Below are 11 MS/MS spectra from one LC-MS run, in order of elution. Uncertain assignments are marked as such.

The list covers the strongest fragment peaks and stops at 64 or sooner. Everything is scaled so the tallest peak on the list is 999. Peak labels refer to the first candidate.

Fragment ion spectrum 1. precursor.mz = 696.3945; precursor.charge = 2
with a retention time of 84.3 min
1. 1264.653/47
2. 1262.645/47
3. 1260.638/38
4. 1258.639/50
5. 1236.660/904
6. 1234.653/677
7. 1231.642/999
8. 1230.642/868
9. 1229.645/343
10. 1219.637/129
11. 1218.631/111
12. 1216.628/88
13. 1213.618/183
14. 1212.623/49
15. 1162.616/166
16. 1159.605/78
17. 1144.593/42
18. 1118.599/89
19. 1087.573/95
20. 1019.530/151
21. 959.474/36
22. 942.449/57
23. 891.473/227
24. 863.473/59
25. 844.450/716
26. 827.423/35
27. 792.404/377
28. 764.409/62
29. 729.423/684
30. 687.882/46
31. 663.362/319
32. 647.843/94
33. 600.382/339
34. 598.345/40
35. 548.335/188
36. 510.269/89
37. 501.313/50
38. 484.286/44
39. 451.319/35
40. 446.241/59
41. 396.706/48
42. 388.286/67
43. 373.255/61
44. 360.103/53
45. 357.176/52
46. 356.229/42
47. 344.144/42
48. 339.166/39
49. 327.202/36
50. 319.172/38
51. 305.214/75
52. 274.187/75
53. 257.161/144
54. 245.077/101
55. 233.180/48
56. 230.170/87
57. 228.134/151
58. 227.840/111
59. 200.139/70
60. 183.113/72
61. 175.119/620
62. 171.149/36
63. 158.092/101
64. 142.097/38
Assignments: 175.119 = y(1)+ +R, 274.187 = y(2)+ +V, 373.255 = y(3)+ +V, 501.313 = y(4)+ +Q, 600.382 = y(5)+ +V, 729.423 = y(6)+ +E, 844.450 = y(7)+ +D, 959.474 = y(8)+ +D, 548.335 = b(2)+ +[+304.2071]-KD, 663.362 = b(3)+ +D, 792.404 = b(4)+ +E, 396.706 = b(4)++, 891.473 = b(5)+ +V, 446.241 = b(5)++, 1019.530 = b(6)+ +Q, 510.269 = b(6)++, 1118.599 = b(7)+ +V, 158.092 = y(1)-NH3+, 257.161 = y(2)-NH3+, 356.229 = y(3)-NH3+, 484.286 = y(4)-NH3+, 827.423 = y(7)-NH3+, 942.449 = y(8)-NH3+, 764.409 = a(4)+, 863.473 = a(5)+, 687.882 = parent-NH3++, 200.139 = internal VQ-CO, 228.134 = internal VQ, 245.077 = internal DE, 327.202 = internal VQV, 339.166 = internal EVQ-H2O, 344.144 = internal DEV, 357.176 = internal EVQ, 360.103 = internal DDE, 305.214 = cleaved tag
Assignment: [+304.2071]-KDDEVQVVR, low; or K[+304.2071]DDEVQVVR, low
The peaks do not settle the modification site.

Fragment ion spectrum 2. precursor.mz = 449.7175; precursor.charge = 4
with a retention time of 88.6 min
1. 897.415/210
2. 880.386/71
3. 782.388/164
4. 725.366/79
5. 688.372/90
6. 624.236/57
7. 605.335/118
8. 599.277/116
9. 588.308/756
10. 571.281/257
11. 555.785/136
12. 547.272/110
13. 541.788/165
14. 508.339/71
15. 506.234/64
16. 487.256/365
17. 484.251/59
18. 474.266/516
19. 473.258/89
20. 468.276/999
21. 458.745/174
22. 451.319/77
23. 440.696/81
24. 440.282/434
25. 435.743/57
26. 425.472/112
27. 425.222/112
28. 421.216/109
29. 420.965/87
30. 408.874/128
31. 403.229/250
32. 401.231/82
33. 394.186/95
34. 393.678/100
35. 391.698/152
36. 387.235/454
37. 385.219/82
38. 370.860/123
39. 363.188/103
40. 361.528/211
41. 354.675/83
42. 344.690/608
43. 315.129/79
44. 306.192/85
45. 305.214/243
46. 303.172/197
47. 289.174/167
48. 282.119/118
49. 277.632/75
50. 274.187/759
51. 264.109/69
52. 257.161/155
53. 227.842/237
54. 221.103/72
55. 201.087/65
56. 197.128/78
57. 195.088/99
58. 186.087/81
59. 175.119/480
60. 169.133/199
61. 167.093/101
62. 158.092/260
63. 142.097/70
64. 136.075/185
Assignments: 175.119 = y(1)+ +R, 274.187 = y(2)+ +V, 403.229 = y(3)+ +E, 474.266 = y(4)+ +A, 588.308 = y(5)+ +N, 725.366 = y(6)+ +H, 363.188 = y(6)++, 782.388 = y(7)+ +G, 391.698 = y(7)++, 897.415 = y(8)+ +N[+0.9840], 468.276 = b(1)+ +[+304.2071]-Y, 605.335 = b(2)+ +H, 303.172 = b(2)++, 393.678 = b(3)++ +T[+79.9663], 158.092 = y(1)-NH3+, 257.161 = y(2)-NH3+, 385.219 = y(3)-H2O+, 571.281 = y(5)-NH3+, 354.675 = y(6)-NH3++, 880.386 = y(8)-NH3+, 440.696 = y(8)-NH3++, 547.272 = y(10)-H3PO4++, 688.372 = b(3)-H3PO4+, 344.690 = b(3)-H3PO4++, 401.231 = b(4)-H3PO4++, 458.745 = b(5)-H3PO4++, 487.256 = b(6)-H3PO4++, 555.785 = b(7)-H3PO4++, 440.282 = a(1)+, 425.222 = parent-H3PO4++++, 167.093 = internal GH-CO, 186.087 = internal NA, 195.088 = internal GH, 201.087 = internal AE, 315.129 = internal NAE, 136.075 = Imm-Y, 305.214 = cleaved tag, 425.472 = parent-H3PO4++++ isotope
Assignment: [+304.2071]-YHT[+79.9663]IN[+0.9840]GHNAEVR, fairly high

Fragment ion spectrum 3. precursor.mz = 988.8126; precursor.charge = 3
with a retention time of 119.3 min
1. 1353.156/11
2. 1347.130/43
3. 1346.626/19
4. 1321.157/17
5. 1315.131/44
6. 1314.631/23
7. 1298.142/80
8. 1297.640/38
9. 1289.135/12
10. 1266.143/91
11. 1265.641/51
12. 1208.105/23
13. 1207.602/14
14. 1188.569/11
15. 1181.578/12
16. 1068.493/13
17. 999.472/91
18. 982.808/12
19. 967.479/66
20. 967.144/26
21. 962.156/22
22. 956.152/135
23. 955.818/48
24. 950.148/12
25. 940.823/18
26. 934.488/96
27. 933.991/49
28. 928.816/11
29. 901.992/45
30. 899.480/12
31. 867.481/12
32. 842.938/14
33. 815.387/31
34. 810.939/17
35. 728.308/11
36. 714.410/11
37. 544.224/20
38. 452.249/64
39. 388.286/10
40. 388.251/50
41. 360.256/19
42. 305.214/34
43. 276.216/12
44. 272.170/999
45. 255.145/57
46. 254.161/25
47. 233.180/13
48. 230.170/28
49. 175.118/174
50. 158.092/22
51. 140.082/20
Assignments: 175.118 = y(1)+ +R, 272.170 = y(2)+ +P, 815.387 = y(7)+, 999.472 = y(9)+ +PS, 452.249 = b(1)+ +[+304.2071]-M[+15.9949], 842.938 = b(9)++, 899.480 = b(10)++ +L, 1346.626 = b(18)++, 158.092 = y(1)-NH3+, 254.161 = y(2)-H2O+, 255.145 = y(2)-NH3+, 1068.493 = y(10)-H3PO4+, 1181.578 = y(11)-H3PO4+, 1207.602 = y(19)-H3PO4++, 714.410 = b(4)-CH4SO+, 1188.569 = b(8)-CH4SO+, 933.991 = b(11)-H3PO4++, 1297.640 = b(18)-H3PO4++, 955.818 = parent-H3PO4+++, 967.144 = parent-CH4SO+++, 982.808 = parent-NH3+++, 544.224 = internal PTTED, 305.214 = cleaved tag, 934.488 = b(11)-H3PO4++ isotope, 956.152 = parent-H3PO4+++ isotope, 967.479 = parent-CH4SO+++ isotope, 1208.105 = y(19)-H3PO4++ isotope, 1298.142 = b(18)-H3PO4++ isotope, 1347.130 = b(18)++ isotope
Assignment: [+304.2071]-M[+15.9949]PTQSEEEK[+304.2071]LS[+79.9663]PSPTTEDPR with an M+1 precursor, fairly high

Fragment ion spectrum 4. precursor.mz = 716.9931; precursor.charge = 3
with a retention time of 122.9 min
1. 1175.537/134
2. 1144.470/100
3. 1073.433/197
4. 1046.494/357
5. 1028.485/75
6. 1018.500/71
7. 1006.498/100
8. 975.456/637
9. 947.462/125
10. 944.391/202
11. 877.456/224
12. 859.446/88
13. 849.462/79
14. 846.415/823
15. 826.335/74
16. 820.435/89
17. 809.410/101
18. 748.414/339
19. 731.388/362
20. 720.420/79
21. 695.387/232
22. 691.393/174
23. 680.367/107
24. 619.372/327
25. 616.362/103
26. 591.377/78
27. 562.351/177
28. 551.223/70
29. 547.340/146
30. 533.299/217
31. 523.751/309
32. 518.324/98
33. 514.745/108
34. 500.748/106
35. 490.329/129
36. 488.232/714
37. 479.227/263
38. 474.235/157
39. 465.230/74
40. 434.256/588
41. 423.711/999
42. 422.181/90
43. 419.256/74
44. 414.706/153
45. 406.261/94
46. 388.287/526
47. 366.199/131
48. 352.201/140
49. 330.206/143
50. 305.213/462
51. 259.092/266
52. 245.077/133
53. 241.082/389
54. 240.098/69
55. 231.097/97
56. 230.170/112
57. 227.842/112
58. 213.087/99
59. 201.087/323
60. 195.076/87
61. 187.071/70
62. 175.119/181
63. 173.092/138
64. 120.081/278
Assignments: 175.119 = y(1)+ +R, 422.181 = y(3)+ +SC[+57.0215], 551.223 = y(4)+ +E, 419.256 = b(1)+ +[+304.2071]-N, 533.299 = b(2)+ +N, 680.367 = b(3)+ +F, 809.410 = b(4)+ +E, 120.081 = Imm-F, 305.213 = cleaved tag
Assignment: [+304.2071]-NNFEEEQQC[+57.0215]LESC[+57.0215]R with an M+2 precursor, low

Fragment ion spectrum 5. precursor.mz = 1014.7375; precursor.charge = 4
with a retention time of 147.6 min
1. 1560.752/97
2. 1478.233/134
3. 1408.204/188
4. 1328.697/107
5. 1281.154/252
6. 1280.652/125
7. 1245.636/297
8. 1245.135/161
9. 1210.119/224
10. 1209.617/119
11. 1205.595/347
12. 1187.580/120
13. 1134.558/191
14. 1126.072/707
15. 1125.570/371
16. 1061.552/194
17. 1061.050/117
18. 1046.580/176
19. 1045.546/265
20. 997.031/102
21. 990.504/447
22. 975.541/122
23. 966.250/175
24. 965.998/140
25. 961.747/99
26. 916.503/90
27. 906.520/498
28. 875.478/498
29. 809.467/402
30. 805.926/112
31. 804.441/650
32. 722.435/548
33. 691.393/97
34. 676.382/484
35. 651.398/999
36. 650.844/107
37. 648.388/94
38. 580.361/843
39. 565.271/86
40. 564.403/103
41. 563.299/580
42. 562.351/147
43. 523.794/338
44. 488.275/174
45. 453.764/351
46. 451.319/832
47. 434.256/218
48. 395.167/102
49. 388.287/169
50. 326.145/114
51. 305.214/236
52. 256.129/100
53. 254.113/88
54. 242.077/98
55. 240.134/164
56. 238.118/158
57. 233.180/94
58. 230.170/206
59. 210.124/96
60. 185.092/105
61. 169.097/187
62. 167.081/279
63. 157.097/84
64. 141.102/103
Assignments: 451.319 = y(1)+ +K[+304.2071], 580.361 = y(2)+ +E, 651.398 = y(3)+ +A, 722.435 = y(4)+ +A, 809.467 = y(5)+ +S, 906.520 = y(6)+ +P, 453.764 = y(6)++, 434.256 = b(1)+ +[+304.2071]-E, 563.299 = b(2)+ +E, 676.382 = b(3)+ +L, 804.441 = b(4)+ +Q, 875.478 = b(5)+ +A, 990.504 = b(6)+ +N[+0.9840], 1134.558 = b(8)+ +GS, 1205.595 = b(9)+ +A, 1061.050 = b(15)++, 1125.570 = b(16)++ +E, 1209.617 = b(18)++ +PA, 1245.135 = b(19)++ +A, 1280.652 = b(20)++ +A, 562.351 = y(2)-H2O+, 975.541 = y(7)-H3PO4+, 488.275 = y(7)-H3PO4++, 1046.580 = y(8)-H3PO4+, 523.794 = y(8)-H3PO4++, 1187.580 = b(9)-H2O+, 648.388 = a(3)+, 141.102 = internal AP-CO, 157.097 = internal PS-CO, 167.081 = internal PS-H2O, 169.097 = internal AP, 185.092 = internal PS, 238.118 = internal SAP-H2O, 240.134 = internal APA, 256.129 = internal SAP, 691.393 = internal K[+304.2071]EE, 916.503 = internal PAADK[+304.2071]E, 305.214 = cleaved tag, 1061.552 = b(15)++ isotope, 1126.072 = b(16)++ isotope, 1210.119 = b(18)++ isotope, 1245.636 = b(19)++ isotope, 1281.154 = b(20)++ isotope
Assignment: [+304.2071]-EELQAN[+0.9840]GSAPAADK[+304.2071]EEPAAAGS[+79.9663]GAAS[+79.9663]PSAAEK[+304.2071], fairly high

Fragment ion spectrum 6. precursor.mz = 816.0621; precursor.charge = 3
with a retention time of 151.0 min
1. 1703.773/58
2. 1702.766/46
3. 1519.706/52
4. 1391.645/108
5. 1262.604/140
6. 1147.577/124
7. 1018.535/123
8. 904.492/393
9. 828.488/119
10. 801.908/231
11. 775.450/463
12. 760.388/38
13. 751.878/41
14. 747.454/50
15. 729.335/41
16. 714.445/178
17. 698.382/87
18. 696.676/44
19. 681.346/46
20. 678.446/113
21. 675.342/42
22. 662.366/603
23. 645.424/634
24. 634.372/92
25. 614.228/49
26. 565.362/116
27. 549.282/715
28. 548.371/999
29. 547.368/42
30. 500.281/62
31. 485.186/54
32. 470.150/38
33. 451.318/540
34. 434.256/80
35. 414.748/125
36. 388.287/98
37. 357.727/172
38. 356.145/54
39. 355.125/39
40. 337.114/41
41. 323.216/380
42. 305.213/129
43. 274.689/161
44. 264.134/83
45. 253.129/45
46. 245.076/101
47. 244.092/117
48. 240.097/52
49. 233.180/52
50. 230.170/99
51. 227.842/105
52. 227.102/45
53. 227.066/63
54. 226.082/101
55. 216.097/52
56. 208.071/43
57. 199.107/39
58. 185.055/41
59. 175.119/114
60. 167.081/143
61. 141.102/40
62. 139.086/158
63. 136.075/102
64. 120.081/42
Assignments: 451.318 = y(1)+ +K[+304.2071], 548.371 = y(2)+ +P, 274.689 = y(2)++, 645.424 = y(3)+ +P, 323.216 = y(3)++, 434.256 = b(1)+ +[+304.2071]-E, 549.282 = b(2)+ +D, 662.366 = b(3)+ +I, 775.450 = b(4)+ +L, 904.492 = b(5)+ +E, 1018.535 = b(6)+ +N, 1147.577 = b(7)+ +E, 1262.604 = b(8)+ +D, 1391.645 = b(9)+ +E, 1519.706 = b(10)+ +Q, 714.445 = y(4)-H3PO4+, 357.727 = y(4)-H3PO4++, 828.488 = y(5)-H3PO4+, 414.748 = y(5)-H3PO4++, 1702.766 = b(12)-H3PO4+, 634.372 = a(3)+, 747.454 = a(4)+, 216.097 = internal EN-CO, 226.082 = internal EN-H2O, 227.066 = internal ED-H2O, 244.092 = internal EN, 245.076 = internal ED, 305.213 = cleaved tag, 1703.773 = b(12)-H3PO4+ isotope
Assignment: [+304.2071]-EDILENEDEQNS[+79.9663]PPK[+304.2071] with an M+1 precursor, high

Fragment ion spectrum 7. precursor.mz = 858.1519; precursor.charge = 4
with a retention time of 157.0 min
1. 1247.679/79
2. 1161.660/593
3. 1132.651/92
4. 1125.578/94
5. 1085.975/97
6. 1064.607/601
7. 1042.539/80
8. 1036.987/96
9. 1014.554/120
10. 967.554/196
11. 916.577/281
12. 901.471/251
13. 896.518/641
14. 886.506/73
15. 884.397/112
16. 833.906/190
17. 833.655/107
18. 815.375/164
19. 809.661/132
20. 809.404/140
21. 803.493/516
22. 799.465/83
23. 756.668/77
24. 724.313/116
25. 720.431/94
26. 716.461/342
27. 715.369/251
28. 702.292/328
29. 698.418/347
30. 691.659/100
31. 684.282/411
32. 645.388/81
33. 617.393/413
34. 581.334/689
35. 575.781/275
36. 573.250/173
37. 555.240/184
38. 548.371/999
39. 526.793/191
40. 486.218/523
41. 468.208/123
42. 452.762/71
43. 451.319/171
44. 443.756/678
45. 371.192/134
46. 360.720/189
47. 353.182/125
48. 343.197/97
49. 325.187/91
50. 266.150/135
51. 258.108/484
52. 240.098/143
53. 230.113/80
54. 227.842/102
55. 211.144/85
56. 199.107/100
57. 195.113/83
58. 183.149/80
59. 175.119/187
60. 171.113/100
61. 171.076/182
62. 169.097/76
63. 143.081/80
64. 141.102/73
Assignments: 175.119 = y(1)+ +R, 698.418 = y(6)+, 799.465 = y(7)+ +T, 896.518 = y(8)+ +P, 967.554 = y(9)+ +A, 1064.607 = y(10)+ +P, 1161.660 = y(11)+ +P, 581.334 = y(11)++, 720.431 = b(4)+, 360.720 = b(4)++, 1042.539 = y(20)-H3PO4++, 886.506 = b(6)-H3PO4+, 443.756 = b(6)-H3PO4++, 575.781 = b(8)-H3PO4++, 1085.975 = b(17)-H3PO4++, 833.655 = parent-H3PO4++++, 266.150 = internal PPA, 833.906 = parent-H3PO4++++ isotope
Assignment: [+304.2071]-SATRPS[+79.9663]PS[+79.9663]PERSS[+79.9663]TGPEPPAPTPLLAER, very low; or [+304.2071]-SATRPS[+79.9663]PS[+79.9663]PERS[+79.9663]STGPEPPAPTPLLAER, very low; or [+304.2071]-SATRPS[+79.9663]PS[+79.9663]PERSST[+79.9663]GPEPPAPTPLLAER, very low
The peaks do not settle the modification site.

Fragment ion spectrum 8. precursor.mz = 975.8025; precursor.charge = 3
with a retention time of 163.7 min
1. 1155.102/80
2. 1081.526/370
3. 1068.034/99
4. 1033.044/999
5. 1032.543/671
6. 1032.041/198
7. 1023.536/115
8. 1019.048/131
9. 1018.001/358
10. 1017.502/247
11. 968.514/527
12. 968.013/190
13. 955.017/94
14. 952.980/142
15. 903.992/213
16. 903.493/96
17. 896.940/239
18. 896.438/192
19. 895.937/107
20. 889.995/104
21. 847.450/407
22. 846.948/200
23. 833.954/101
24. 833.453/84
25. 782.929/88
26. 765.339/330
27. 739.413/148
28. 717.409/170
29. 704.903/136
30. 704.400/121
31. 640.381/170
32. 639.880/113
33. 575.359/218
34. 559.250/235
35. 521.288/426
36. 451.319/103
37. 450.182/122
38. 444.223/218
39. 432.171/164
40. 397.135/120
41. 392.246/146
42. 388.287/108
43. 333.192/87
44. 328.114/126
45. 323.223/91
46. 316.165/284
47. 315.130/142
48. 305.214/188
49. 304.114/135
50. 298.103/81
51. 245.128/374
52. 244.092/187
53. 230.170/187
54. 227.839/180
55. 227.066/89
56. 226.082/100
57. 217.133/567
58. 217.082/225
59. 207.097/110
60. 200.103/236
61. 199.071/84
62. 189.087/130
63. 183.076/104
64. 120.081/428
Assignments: 207.097 = y(2)+ +TS, 450.182 = y(4)+ +QD, 765.339 = y(7)+ +PFA, 392.246 = b(1)+ +[+304.2071]-S, 521.288 = b(2)+ +E, 717.409 = b(4)+ +PV, 575.359 = b(5)++ +K[+304.2071], 639.880 = b(6)++ +E, 704.400 = b(7)++ +E, 895.937 = b(10)++ +SS[+79.9663]E, 189.087 = y(2)-H2O+, 304.114 = y(3)-H2O+, 432.171 = y(4)-H2O+, 846.948 = b(10)-H3PO4++, 903.493 = b(11)-H3PO4++, 968.013 = b(12)-H3PO4++, 1032.041 = b(13)-H3PO4++, 315.130 = internal AQD, 316.165 = internal PFA, 444.223 = internal QPFA, 559.250 = internal PFAQD, 120.081 = Imm-F, 305.214 = cleaved tag, 640.381 = b(6)++ isotope, 704.903 = b(7)++ isotope, 847.450 = b(10)-H3PO4++ isotope, 896.438 = b(10)++ isotope, 896.940 = b(10)++ 2nd isotope
Assignment: [+304.2071]-SEPVK[+304.2071]EESS[+79.9663]ELEQPFAQDTS, low; or [+304.2071]-SEPVK[+304.2071]EES[+79.9663]SELEQPFAQDTS, low
The peaks do not settle the modification site.

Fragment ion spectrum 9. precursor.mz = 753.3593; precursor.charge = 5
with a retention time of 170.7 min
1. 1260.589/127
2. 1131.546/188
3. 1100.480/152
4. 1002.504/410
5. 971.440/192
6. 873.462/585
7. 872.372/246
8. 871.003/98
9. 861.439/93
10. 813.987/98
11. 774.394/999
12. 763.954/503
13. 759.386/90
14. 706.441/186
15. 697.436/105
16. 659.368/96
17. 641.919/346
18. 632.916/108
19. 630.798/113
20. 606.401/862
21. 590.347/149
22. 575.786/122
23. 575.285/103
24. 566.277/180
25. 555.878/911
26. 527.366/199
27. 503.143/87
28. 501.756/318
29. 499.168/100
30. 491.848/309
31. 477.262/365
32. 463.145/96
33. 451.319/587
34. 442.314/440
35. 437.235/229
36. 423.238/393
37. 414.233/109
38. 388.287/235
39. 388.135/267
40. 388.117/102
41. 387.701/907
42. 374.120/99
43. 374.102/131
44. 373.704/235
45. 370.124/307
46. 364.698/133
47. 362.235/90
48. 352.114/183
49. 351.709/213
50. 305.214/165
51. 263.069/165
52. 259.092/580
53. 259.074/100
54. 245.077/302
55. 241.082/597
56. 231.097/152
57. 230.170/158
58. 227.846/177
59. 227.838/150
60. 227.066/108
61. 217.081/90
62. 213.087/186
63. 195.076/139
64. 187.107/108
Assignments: 451.319 = y(1)+ +K[+304.2071], 442.314 = y(2)++ +K[+304.2071], 491.848 = y(3)++ +V, 527.366 = y(4)++ +A, 555.878 = y(5)++ +G, 606.401 = y(6)++ +T, 641.919 = y(7)++ +A, 706.441 = y(8)++ +E, 763.954 = y(9)++ +D, 871.003 = y(11)++ +DV, 362.235 = b(1)+ +[+304.2071]-G, 477.262 = b(2)+ +D, 590.347 = b(3)+ +L, 872.372 = b(5)+ +S[+79.9663]D, 971.440 = b(6)+ +V, 1100.480 = b(7)+ +E, 632.916 = y(7)-H2O++, 697.436 = y(8)-H2O++, 659.368 = b(4)-H3PO4+, 774.394 = b(5)-H3PO4+, 873.462 = b(6)-H3PO4+, 1002.504 = b(7)-H3PO4+, 1131.546 = b(8)-H3PO4+, 1260.589 = b(9)-H3PO4+, 217.081 = internal DE-CO, 227.066 = internal DE-H2O, 231.097 = internal EE-CO, 241.082 = internal EE-H2O, 245.077 = internal DE, 259.092 = internal EE, 263.069 = internal M[+15.9949]D, 370.124 = internal EEE-H2O, 388.135 = internal EEE, 305.214 = cleaved tag
Assignment: [+304.2071]-GDLS[+79.9663]DVEEEEEEEM[+15.9949]DVDEATGAVK[+304.2071]K[+304.2071] with an M+1 precursor, high

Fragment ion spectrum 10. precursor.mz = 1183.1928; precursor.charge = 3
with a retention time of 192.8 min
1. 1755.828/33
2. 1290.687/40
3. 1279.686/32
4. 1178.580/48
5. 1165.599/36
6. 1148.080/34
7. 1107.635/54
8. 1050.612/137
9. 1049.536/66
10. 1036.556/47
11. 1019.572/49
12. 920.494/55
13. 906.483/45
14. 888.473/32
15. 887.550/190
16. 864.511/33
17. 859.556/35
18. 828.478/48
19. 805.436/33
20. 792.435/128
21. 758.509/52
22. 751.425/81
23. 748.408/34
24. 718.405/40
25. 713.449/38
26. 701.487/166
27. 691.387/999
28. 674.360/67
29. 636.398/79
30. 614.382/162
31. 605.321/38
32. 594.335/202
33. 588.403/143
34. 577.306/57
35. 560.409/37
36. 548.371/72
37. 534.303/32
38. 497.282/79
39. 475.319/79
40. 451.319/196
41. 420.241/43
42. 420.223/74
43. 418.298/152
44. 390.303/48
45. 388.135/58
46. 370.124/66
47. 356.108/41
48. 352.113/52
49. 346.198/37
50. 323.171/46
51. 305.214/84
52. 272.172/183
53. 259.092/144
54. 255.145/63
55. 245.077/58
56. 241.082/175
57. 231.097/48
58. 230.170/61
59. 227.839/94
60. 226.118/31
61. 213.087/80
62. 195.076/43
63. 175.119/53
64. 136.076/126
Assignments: 175.119 = y(1)+ +R, 272.172 = y(2)+ +P, 497.282 = y(4)+ +PQ, 594.335 = y(5)+ +P, 691.387 = y(6)+ +P, 346.198 = y(6)++, 792.435 = y(7)+ +T, 920.494 = y(8)+ +Q, 1049.536 = y(9)+ +E, 1178.580 = y(10)+ +E, 418.298 = b(1)+ +[+304.2071]-I, 475.319 = b(2)+ +G, 588.403 = b(3)+ +L, 701.487 = b(4)+ +L, 758.509 = b(5)+ +G, 887.550 = b(6)+ +E, 1050.612 = b(7)+ +Y, 1107.635 = b(8)+ +G, 1279.686 = b(10)+ +GD, 255.145 = y(2)-NH3+, 577.306 = y(5)-NH3+, 674.360 = y(6)-NH3+, 1755.828 = b(14)-H3PO4+, 390.303 = a(1)+, 560.409 = a(3)+, 859.556 = a(6)+, 226.118 = internal PQ, 231.097 = internal EE-CO, 241.082 = internal EE-H2O, 259.092 = internal EE, 323.171 = internal PPQ, 370.124 = internal EEE-H2O, 388.135 = internal EEE, 420.223 = internal PPPQ, 136.076 = Imm-Y, 305.214 = cleaved tag
Assignment: [+304.2071]-IGLLGEYGGDS[+79.9663]DYEEEEEEEQTPPPQPR, fairly high

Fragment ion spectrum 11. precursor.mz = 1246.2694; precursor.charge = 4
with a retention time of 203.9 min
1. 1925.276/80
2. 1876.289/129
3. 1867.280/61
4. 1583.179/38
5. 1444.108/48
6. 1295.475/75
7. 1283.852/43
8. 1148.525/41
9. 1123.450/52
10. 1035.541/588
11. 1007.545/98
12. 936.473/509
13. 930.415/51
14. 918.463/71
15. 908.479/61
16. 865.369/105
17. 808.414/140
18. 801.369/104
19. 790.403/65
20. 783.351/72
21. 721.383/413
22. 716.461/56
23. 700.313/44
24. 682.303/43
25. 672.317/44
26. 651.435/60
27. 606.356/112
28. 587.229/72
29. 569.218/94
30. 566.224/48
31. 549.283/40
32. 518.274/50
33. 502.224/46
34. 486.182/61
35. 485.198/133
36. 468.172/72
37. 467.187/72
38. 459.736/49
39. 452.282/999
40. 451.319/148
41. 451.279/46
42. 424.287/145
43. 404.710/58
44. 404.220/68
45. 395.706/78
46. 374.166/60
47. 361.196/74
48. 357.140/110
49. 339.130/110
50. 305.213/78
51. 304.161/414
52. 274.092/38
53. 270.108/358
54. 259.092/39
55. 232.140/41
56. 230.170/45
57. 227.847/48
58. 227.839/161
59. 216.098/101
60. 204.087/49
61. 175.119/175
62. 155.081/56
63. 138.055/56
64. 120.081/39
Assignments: 175.119 = y(1)+ +R, 304.161 = y(2)+ +E, 566.224 = y(4)+ +M[+15.9949]D, 865.369 = y(7)+ +GLE, 1123.450 = y(9)+ +EE, 452.282 = b(1)+ +[+304.2071]-F, 606.356 = b(3)+ +PG, 721.383 = b(4)+ +D, 808.414 = b(5)+ +S, 936.473 = b(6)+ +Q, 1035.541 = b(7)+ +V, 502.224 = y(4)-CH4SO+, 339.130 = y(5)-H2O++, 801.369 = y(7)-CH4SO+, 930.415 = y(8)-CH4SO+, 1295.475 = y(21)-NH3++, 790.403 = b(5)-H2O+, 918.463 = b(6)-H2O+, 424.287 = a(1)+, 908.479 = a(6)+, 1007.545 = a(7)+, 155.081 = internal PG, 216.098 = internal SQ, 259.092 = internal EE, 270.108 = internal PGD, 357.140 = internal PGDS, 485.198 = internal PGDSQ, 120.081 = Imm-F, 305.213 = cleaved tag
Assignment: [+304.2071]-FPGDSQVPGDS[+79.9663]ETLTFQALPSRDSS[+79.9663]EEEEEEEEGLEM[+15.9949]DER with an M+1 precursor, very low; or [+304.2071]-FPGDSQVPGDS[+79.9663]ETLTFQALPSRDS[+79.9663]SEEEEEEEEGLEM[+15.9949]DER with an M+1 precursor, very low; or [+304.2071]-FPGDSQVPGDS[+79.9663]ETLTFQALPS[+79.9663]RDSSEEEEEEEEGLEM[+15.9949]DER with an M+1 precursor, very low; or [+304.2071]-FPGDSQVPGDSET[+79.9663]LTFQALPSRDSS[+79.9663]EEEEEEEEGLEM[+15.9949]DER with an M+1 precursor, very low
The peaks do not settle the modification site.

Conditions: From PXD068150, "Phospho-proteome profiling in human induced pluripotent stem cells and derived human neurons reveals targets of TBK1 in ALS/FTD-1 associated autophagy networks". Sample from Homo sapiens. Experimental condition: method: TMTpro 18-plex, Orbitrap HCD MS2. Peptides were produced with trypsin as the protease. These are HCD spectra.